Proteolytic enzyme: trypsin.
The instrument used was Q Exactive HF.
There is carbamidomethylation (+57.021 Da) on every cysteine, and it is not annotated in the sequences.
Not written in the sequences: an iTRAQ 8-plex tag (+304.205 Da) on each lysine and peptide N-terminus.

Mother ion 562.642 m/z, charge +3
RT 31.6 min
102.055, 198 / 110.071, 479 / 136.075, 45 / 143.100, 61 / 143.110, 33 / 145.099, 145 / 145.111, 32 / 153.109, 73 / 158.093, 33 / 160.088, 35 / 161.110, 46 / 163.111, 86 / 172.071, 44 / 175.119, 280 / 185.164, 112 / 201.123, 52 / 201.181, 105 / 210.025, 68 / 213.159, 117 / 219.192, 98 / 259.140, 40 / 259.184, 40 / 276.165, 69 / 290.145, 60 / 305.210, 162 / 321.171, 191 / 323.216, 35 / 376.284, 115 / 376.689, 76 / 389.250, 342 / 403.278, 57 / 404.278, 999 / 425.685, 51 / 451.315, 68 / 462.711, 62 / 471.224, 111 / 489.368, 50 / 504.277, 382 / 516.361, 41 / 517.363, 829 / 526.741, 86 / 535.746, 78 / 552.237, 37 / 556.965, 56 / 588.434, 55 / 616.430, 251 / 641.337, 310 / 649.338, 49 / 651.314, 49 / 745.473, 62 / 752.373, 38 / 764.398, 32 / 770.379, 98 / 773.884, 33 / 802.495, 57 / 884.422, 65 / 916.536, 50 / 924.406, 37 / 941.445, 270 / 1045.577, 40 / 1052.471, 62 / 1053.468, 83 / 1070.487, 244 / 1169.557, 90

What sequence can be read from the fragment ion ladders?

Taking the precursor at m/z 562.642 with its charge of 3+, we get a neutral mass of 1684.904 Da.

y ions, from the C-terminus, starting at water plus a proton (19.018):
y1 175.119: +156.101 = R
y2 276.165: +101.046 = T
y3 389.250: +113.085 = L/I
y4 504.277: +115.027 = D
y5 641.337: +137.060 = H
y6 770.379: +129.042 = E
y7 884.422: +114.043 = N
y8 941.445: +57.023 = G
y9 1070.487: +129.042 = E
y10 1169.557: +99.070 = V
Interval from the last y ion to the full peptide (MH+): 516.35 = tentatively L/I + V, after taking off the terminal +304.21, order unknown

b ladder, read from the N-terminal end, beginning with a proton (1.007):
b1 404.278: +403.271 = V with the terminal +304.21
b2 517.363: +113.085 = L/I
b3 616.430: +99.067 = V
b4 745.473: +129.043 = E
b5 802.495: +57.022 = G
b6 916.536: +114.041 = N
b7 1045.577: +129.041 = E

With a calculated mass of 1684.905 Da, VLVEGNEHDLTR is the matched peptide. The mass differences alone cannot distinguish L from I.

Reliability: secure
What each peak is: 404.28 b1 | 517.36 b2 | 110.07 imm. H | 504.28 y4 | 389.25 y3 | 641.34 y5 | 175.12 y1 | 941.45 y8 | 616.43 b3 | 1070.49 y9 | 102.06 imm. E | 321.17 y5++ | 305.21 intact tag | 213.16 int. LV | 376.28 a1 | 185.16 int. LV-CO | 471.22 y8++ | 770.38 y6 | 1169.56 y10 | 526.74 y9-H2O++ | 1053.47 y9-NH3 | 535.75 y9++ | 376.69 y6-H2O++ | 276.17 y2 | 884.42 y7 | 745.47 b4 | 462.71 y8-NH3++ | 1052.47 y9-H2O | 802.50 b5 | 556.97 precursor-NH3+++ | 588.43 a3 | 916.54 b6 | 489.37 a2 | 649.34 b9++ | 172.07 int. GN | 259.14 y2-NH3 | 1045.58 b7 | 752.37 y6-H2O | 924.41 y8-NH3 | 158.09 y1-NH3